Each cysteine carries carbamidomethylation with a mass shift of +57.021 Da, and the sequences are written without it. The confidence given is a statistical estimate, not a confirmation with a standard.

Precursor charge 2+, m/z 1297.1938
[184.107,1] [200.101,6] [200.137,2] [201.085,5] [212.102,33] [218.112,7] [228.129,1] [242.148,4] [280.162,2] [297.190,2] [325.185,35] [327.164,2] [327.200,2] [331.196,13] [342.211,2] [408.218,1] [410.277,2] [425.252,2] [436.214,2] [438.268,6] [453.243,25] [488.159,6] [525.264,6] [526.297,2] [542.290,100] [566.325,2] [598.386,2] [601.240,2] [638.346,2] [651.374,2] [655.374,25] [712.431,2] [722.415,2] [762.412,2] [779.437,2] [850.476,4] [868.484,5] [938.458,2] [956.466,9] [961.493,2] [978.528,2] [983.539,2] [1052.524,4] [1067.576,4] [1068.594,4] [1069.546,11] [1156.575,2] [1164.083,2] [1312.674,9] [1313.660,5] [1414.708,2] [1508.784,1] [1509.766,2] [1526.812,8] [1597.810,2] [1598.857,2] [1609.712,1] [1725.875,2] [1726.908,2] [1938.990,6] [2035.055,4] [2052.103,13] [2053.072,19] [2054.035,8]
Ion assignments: 218.11 (y2), 331.20 (y3), 542.29 (y5), 655.37 (y6), 868.48 (y9), 1067.58 (y11), 488.16 (b4), 601.24 (b5), 956.47 (b8), 1069.55 (b9), 1156.58 (b10), 1312.67 (b12), 1526.81 (b14), 1725.88 (b16), 1938.99 (b19), 2052.10 (b20), 200.10 (y2-H2O), 201.09 (y2-NH3), 525.26 (y5-NH3), 638.35 (y6-NH3), 938.46 (b8-H2O), 1052.52 (b9-NH3), 1508.78 (b14-H2O), 1509.77 (b14-NH3), 961.49 (b19-NH3++), 2035.06 (b20-NH3), 184.11 (int(PN-CO)), 212.10 (int(PN)), 242.15 (int(IQ)), 325.19 (int(LPN)), 327.20 (int(GGVL)), 438.27 (int(LPNI)), 453.24 (int(PNIQ))
Putative peptide: NDEELNKLLSGVTIAQGGVLPNIQA
Estimated confidence: 99%
PTMs: none; Calculated mass: 2592.3759 Da; Bonds covered: 12 of 24; From protein: Histone H2A (TRIADDRAFT_64252, B3S7K4); Position in protein: 89-113; Precursor neutral mass: 2592.373 Da; Peptide ends: one end was not made by the enzyme

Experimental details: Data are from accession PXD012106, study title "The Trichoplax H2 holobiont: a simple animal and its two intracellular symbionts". The sample is from Trichoplax sp. H2. Experimental condition: material: whole animals. For digestion, trypsin was used. Measured on Q Exactive (HCD).